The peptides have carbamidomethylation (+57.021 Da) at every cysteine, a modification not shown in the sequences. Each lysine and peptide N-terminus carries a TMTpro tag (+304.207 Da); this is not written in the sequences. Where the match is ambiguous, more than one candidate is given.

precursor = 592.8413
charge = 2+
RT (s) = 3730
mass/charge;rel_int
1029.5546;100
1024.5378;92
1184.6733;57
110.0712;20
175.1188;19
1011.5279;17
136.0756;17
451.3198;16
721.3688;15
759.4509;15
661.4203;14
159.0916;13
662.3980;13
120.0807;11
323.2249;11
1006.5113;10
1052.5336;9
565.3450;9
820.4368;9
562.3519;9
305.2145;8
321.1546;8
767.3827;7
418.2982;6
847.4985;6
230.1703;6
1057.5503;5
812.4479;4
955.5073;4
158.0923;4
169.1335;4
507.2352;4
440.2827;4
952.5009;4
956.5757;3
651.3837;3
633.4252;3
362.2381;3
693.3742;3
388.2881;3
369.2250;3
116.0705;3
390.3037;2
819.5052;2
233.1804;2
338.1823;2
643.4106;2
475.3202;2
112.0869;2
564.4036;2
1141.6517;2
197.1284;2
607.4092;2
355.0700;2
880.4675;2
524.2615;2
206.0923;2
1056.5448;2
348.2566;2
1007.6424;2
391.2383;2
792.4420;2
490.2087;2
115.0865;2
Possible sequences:
* IGSVWYR: 99%
Modifications: only the fixed ones
Molecular formula: C50[13C]7H86N12[15N]2O13
Calculated monoisotopic mass: 1183.6674 Da
Error: +0.5 ppm
Explained intensity: 31%
Assigned peaks:
- 1184.6733: precursor
- 175.1188: y1
- 136.0756: Y immonium
- 661.4203: b4
- 159.0916: W immonium
- 562.3519: b3
- 305.2145: cleaved tag
- 321.1546: y2-NH3
- 767.3827: y6
- 418.2982: b1
- 847.4985: b5
- 158.0923: y1-NH3
- 507.2352: y3-NH3
- 633.4252: a4
- 390.3037: a1
- 819.5052: a5
- 338.1823: y2
- 643.4106: b4-H2O
- 475.3202: b2
- 112.0869: R-NH3 immonium
- 524.2615: y3

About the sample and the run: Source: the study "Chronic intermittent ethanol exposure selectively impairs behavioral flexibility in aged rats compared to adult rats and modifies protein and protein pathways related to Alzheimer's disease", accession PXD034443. Sample organism: Rattus norvegicus. Cleavage enzyme: trypsin. The experiment used Q Exactive HF as its mass spectrometer.